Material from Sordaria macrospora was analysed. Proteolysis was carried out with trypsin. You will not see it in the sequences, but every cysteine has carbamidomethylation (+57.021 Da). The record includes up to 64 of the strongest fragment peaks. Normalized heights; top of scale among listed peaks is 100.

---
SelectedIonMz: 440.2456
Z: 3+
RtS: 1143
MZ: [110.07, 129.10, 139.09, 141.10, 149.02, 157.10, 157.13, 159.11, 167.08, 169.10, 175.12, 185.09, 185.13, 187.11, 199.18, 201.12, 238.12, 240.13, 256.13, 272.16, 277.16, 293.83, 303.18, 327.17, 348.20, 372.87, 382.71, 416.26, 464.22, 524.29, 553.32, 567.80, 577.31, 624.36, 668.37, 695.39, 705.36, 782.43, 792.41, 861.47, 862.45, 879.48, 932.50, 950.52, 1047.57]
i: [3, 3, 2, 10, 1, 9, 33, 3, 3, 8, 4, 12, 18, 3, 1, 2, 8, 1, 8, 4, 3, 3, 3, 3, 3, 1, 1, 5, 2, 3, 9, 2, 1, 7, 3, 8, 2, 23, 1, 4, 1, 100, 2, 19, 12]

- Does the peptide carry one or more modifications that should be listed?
  No.

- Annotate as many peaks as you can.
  [(175.12, "y1"), (303.18, "y2"), (416.26, "y3"), (553.32, "y4"), (277.16, "y4 2+"), (624.36, "y5"), (695.39, "y6"), (348.20, "y6 2+"), (782.43, "y7"), (879.48, "y8"), (950.52, "y9"), (1047.57, "y10"), (524.29, "y10 2+"), (567.80, "y11 2+"), (185.13, "b2"), (272.16, "b3"), (382.71, "y7-H2O 2+"), (861.47, "y8-H2O"), (862.45, "y8-NH3"), (932.50, "y9-H2O"), (157.13, "a2"), (141.10, "internal PA-CO"), (157.10, "internal SP-CO"), (167.08, "internal SP-H2O"), (169.10, "internal PA"), (185.09, "internal SP"), (201.12, "internal LS"), (238.12, "internal SPA-H2O"), (256.13, "internal SPA"), (327.17, "internal APSA"), (464.22, "internal PSAAH"), (577.31, "internal PSAAHL"), (110.07, "H immonium")]

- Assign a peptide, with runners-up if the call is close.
  #1 ALSPAPSAAHLQR	99%

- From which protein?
  Amino acid transporter transmembrane domain-containing protein (SMACR_02631, A0A8S9A628), residues 128 to 140.

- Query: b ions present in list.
  b2 and b3.

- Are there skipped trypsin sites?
  Missed sites: 0.